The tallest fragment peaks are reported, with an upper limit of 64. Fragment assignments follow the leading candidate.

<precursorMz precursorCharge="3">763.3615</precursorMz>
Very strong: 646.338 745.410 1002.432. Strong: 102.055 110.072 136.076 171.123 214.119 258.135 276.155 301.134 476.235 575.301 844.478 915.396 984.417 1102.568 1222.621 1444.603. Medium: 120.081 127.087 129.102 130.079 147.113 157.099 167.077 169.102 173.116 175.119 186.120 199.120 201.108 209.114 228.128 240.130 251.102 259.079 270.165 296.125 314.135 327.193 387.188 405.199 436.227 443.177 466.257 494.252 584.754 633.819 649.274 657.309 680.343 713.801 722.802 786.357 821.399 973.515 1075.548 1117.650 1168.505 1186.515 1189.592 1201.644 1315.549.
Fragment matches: imm. E (102.055), imm. H (110.072), y1-H2O (129.102), imm. Y (136.076), y1 (147.113), y2 (276.155), ESP-H2O internal (296.125), ESP internal (314.135), y3-H2O (387.188), y3 (405.199), EESP internal (443.177), a4 (466.257), y4 (476.235), b4 (494.252), y5 (575.301), b10-H2O 2+ (584.754), y6 (646.338), b11-H2O 2+ (649.274), b5 (657.309), b12-H2O 2+ (713.801), b12 2+ (722.802), y7 (745.410), b6 (786.357), y8 (844.478), b7 (915.396), y9 (973.515), b8-H2O (984.417), b8 (1002.432), y10 (1102.568), b10-H2O (1168.505), b10 (1186.515), y11 (1189.592), b11 (1315.549), b12 (1444.603)
First choice: VWAHYEESPSEEVVAVAEEK [confident]
Mass error: -0.8 ppm
Matched intensity: 65%
Bond coverage: 16 of 19
Source protein: Staphylococcal nuclease domain-containing protein 1 (Q90XD9)
Protein positions: 461-480
Measured neutral mass: 2287.063 Da
Order not fixed by the main ion series: V1-H4

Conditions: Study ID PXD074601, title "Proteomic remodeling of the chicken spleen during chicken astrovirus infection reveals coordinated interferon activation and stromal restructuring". The sample originates from Gallus gallus. Sample details: strain: specific-pathogen-free White Leghorn; material: spleen; time: 4 days post-infection. Digestion was done with trypsin. Measured on Q Exactive.